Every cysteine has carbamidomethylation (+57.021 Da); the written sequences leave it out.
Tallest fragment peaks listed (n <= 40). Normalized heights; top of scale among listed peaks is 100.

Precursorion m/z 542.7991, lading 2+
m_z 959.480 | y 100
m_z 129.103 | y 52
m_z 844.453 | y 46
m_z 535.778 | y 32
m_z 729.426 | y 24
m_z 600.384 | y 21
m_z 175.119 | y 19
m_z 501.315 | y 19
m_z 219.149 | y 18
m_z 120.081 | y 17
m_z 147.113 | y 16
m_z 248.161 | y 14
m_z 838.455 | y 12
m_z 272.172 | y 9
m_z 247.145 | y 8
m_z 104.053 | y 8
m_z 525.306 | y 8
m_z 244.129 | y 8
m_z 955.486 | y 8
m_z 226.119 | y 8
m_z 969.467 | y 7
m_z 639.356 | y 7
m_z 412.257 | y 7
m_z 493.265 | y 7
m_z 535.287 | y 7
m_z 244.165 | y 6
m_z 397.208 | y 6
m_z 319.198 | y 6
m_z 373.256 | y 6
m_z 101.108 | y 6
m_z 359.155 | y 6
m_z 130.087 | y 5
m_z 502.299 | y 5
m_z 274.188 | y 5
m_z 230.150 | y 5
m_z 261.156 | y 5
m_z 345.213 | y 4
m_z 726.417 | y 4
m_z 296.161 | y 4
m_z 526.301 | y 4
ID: VFAQHLQNK (firm, 99%)
Formula: C49H77N15O13
Error: +1.0 ppm
Explained intensity: 30%
Protein: Presequence protease, mitochondrial (PITRM1, A0A8V0XRX1)
Residues: 213-221
Organism: Gallus gallus
Measured neutral mass: 1083.584 Da
Order not fixed by the main ion series: A3-Q4, L6-Q7
What each peak is: 147.113 is y1 +K | 261.156 is y2 +N | 502.299 is y4 +LQ | 639.356 is y5 +H | 838.455 is y7 +AQ | 493.265 is y8++ +F | 247.145 is b2 +VF | 129.103 is y1-H2O | 130.087 is y1-NH3 | 244.129 is y2-NH3 | 219.149 is a2 | 101.108 is immonium K | 120.081 is immonium F

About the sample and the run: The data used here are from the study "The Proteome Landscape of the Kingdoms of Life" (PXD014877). Sample conditions: organism: Gallus gallus; fraction: high-pH fraction 7. The digest was prepared with trypsin. Acquisition: HCD on Q Exactive.